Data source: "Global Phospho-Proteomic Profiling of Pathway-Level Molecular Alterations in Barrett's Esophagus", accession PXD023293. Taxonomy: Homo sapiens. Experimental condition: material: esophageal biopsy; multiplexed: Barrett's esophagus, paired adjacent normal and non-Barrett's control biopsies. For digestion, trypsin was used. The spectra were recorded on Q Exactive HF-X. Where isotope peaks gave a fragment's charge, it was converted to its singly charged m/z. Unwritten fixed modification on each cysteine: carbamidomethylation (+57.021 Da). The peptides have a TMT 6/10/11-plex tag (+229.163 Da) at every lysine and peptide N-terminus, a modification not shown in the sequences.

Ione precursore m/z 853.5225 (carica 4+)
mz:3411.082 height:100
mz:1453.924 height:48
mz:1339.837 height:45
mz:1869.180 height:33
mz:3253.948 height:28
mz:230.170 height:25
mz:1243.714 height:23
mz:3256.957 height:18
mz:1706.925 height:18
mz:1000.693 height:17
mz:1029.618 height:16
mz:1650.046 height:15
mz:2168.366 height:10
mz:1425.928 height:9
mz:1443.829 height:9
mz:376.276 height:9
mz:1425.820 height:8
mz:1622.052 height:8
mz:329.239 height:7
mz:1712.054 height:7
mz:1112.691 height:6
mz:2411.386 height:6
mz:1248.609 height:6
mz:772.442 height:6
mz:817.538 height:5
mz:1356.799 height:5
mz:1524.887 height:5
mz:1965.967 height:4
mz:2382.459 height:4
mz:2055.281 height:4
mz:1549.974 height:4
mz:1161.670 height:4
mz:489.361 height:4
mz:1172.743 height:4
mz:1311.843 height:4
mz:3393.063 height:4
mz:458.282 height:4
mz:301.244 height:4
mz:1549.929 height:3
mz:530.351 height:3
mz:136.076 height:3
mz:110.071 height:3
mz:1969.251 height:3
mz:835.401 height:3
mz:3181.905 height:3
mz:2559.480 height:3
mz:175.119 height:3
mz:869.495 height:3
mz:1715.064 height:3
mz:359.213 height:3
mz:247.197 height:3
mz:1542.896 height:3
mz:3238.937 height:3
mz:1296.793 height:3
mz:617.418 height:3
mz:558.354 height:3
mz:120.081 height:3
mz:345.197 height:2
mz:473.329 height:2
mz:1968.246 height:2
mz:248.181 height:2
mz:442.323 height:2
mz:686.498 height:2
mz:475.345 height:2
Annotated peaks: 230.170 (cleaved tag), 301.244 (a1), 329.239 (b1), 376.276 (y1), 473.329 (y2), 530.351 (y3), 686.498 (b2), 817.538 (b3), 869.495 (PKIEGD internal), 1000.693 (y5), 1029.618 (b5), 1172.743 (y7), 1243.714 (b7), 1356.799 (b8), 1425.820 (b9-H2O), 1443.829 (b9), 1524.887 (b10-H2O), 1542.896 (b10), 1869.180 (y11), 1968.246 (y12), 1969.251 (y12 13C), 2055.281 (y13), 2168.366 (y14), 2382.459 (y16), 2411.386 (b16), 3411.082 (p)
Ranked matches:
1. VKMPDVDISVPKIEGDLKGPK [secure]
Elemental formula: C141[13C]20H273N30[15N]5O41S
Calculated mass: 3410.0597 Da
Mass error: +0.4 ppm
Share of listed intensity explained: 52%
Source protein: Neuroblast differentiation-associated protein AHNAK (AHNAK, Q09666)
Residues: 5143-5163
Precursor neutral mass: 3410.061 Da
Order taken from the database: P4-D5, V6-D7, P11-E14, G15-D16, L17-K18